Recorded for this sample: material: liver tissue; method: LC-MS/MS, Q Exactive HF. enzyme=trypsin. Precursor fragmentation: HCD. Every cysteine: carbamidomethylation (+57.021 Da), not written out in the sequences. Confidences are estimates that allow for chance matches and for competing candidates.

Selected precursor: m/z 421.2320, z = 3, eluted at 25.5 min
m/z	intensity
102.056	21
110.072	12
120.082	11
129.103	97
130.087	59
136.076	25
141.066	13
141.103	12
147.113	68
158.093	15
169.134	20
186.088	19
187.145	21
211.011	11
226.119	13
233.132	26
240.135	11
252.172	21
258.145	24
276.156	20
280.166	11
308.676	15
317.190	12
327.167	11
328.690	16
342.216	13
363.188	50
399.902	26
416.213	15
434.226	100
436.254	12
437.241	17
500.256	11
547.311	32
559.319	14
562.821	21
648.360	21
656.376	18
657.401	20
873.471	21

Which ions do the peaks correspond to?
102.056 = E immonium, 129.103 = y1-H2O, 130.087 = y1-NH3, 147.113 = y1, 226.119 = internal-PQ, 233.132 = a2, 258.145 = y2-H2O, 276.156 = y2, 327.167 = internal-PQT, 363.188 = y3, 399.902 = precursor-CH4SO^3, 416.213 = y4-H2O, 434.226 = y4, 437.241 = y8^2, 547.311 = y5, 648.360 = y6, 873.471 = y8

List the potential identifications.
1. M(+15.99)IKPQTLASEK | 0.99

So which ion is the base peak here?
m/z 434.226 is assigned as y4, that is, the last 4 residues (ASEK), charge 1+.

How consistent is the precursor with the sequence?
-0.5 ppm, based on a calculated m/z of 421.2322.